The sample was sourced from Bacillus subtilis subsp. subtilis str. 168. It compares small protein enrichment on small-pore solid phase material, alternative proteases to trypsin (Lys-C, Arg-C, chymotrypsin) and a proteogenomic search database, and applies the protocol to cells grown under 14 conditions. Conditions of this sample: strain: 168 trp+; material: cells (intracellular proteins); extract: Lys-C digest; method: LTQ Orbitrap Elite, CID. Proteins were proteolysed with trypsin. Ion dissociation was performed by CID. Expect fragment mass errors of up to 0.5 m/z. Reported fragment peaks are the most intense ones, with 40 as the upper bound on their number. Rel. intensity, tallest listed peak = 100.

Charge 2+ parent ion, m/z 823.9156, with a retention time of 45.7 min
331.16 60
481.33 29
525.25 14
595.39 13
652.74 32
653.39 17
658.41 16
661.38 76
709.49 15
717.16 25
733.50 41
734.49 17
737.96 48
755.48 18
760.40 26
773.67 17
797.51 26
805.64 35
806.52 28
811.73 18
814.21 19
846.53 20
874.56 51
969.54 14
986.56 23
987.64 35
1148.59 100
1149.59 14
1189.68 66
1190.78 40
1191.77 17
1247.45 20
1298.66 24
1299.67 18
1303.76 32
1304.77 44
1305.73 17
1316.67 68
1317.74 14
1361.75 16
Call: no reliable match
Measured neutral mass: 1645.817 Da